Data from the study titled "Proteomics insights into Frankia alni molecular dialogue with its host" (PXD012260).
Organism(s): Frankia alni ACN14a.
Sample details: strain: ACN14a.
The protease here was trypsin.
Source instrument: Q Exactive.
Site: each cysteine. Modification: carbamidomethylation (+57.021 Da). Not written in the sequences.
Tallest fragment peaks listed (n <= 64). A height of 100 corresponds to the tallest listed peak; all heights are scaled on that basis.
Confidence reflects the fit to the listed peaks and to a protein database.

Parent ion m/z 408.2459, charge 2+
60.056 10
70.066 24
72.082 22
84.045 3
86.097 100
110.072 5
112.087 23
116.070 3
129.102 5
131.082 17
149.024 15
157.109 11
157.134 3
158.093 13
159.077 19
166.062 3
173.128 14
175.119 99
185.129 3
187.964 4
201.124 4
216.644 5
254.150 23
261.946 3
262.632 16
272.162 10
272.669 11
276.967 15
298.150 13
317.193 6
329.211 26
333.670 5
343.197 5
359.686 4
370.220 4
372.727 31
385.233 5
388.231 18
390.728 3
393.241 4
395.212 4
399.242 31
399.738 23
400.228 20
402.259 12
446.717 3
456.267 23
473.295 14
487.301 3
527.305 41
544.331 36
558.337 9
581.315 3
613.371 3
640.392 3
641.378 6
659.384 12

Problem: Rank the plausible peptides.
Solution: ASIAAARR (prob. 99%)

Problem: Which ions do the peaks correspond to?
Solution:
ion	m/z
y1	175.119
y3	402.259
y4	473.295
y5	544.331
y5^2	272.669
y6^2	329.211
y7^2	372.727
b2	159.077
b3	272.162
b4	343.197
b7	641.378
y1-18	157.109
y1-17	158.093
y3-17	385.233
y4-17	456.267
y5-17	527.305
y6-17	640.392
b3-18	254.150
a2	131.082
parent-18^2	399.242
parent-17^2	399.738
int(IA-28)	157.134
int(SI-28)	173.128
int(IA)	185.129
int(SI)	201.124
int(AAAR)	370.220
L/I immonium	86.097
R-17 immonium	112.087

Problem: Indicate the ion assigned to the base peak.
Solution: m/z 86.097 represents L/I immonium, namely the immonium ion of leucine or isoleucine.

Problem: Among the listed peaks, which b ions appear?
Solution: b2, b3, b4 and b7.